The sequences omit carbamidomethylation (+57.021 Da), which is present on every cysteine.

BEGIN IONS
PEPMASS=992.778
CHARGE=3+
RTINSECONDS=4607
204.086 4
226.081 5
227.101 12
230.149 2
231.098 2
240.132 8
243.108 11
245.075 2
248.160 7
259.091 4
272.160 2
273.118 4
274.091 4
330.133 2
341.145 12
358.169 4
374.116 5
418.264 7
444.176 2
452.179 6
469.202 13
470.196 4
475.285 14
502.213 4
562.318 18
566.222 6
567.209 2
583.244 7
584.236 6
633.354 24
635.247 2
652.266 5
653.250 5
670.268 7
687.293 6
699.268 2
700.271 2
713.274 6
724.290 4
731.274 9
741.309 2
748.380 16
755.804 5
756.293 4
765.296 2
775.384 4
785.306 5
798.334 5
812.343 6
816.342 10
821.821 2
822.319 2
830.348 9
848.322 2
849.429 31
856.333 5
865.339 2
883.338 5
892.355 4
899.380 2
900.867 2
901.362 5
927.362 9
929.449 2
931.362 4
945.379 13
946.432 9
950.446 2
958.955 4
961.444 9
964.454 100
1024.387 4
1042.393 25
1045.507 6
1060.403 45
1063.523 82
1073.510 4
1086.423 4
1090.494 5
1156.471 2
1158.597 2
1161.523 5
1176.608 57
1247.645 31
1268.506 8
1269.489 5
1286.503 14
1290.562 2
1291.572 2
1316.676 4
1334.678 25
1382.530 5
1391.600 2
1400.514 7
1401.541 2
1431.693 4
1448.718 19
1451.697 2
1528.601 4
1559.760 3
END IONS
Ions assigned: 227.101 is int PE | 230.149 is y2-H2O | 243.108 is int NQ | 245.075 is b2 | 248.160 is y2 | 272.160 is int SAL | 273.118 is int NSA | 341.145 is int PEN | 358.169 is int KGGD | 374.116 is b3 | 418.264 is y4 | 469.202 is int PENQ | 475.285 is y5 | 502.213 is b4 | 562.318 is y6 | 583.244 is int PENQN | 633.354 is y7 | 713.274 is b7-H2O | 748.380 is y8 | 755.804 is b14-H2O^2 | 756.293 is b14-NH3^2 | 812.343 is b8-H2O | 821.821 is b15^2 | 822.319 is b15^2 iso1 | 830.348 is b8 | 849.429 is y9 | 856.333 is b16-H2O^2 | 865.339 is b16^2 | 900.867 is b17^2 | 927.362 is b9-H2O | 945.379 is b9 | 950.446 is y19-NH3^2 | 958.955 is y19^2 | 964.454 is y10 | 1042.393 is b10-H2O | 1045.507 is y11-H2O | 1060.403 is b10 | 1063.523 is y11 | 1158.597 is y12-H2O | 1176.608 is y12 | 1247.645 is y13 | 1286.503 is b12 | 1316.676 is y14-H2O | 1334.678 is y14 | 1382.530 is b13-H2O | 1431.693 is y15-NH3 | 1448.718 is y15 | 1528.601 is b14 | 1559.760 is y16-NH3
Putative IDs: {"EDEKGGDVDDPENQNSALVDTDASGGLTK": "high, 99%"}
Elemental formula: C119H190N34O55
Explained intensity: 76%
Bonds covered: 20 of 28
Stretches of unproven order: E1-D2, G5-V8, P11-E12, N13-Q14, G26-L27, T28-K29

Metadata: The study's record names Macaca mulatta and Rattus norvegicus. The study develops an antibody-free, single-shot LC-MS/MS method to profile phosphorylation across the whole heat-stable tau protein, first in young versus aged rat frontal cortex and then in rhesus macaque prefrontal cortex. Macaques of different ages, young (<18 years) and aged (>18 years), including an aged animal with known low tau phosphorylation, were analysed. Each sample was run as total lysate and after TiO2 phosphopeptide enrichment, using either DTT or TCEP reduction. Proteolysis was carried out with trypsin. Measurements were performed with Q Exactive as the instrument.